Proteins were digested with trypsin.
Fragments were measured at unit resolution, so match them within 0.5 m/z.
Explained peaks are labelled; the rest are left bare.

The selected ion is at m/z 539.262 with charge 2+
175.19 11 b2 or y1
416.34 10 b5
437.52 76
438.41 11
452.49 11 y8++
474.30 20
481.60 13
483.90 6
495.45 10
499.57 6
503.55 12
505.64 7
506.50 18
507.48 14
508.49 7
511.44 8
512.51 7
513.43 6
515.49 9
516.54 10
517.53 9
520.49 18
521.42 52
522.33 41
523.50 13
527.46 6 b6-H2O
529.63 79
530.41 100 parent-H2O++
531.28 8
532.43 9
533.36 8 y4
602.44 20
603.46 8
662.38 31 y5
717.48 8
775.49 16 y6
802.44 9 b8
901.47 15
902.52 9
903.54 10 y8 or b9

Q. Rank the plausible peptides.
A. SSGAIEQETR
Certainty: 0.99
Other possibilities: none in contention

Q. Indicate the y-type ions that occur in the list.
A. y4, y5, y6 and y8.

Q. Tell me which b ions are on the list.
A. b5 and b8.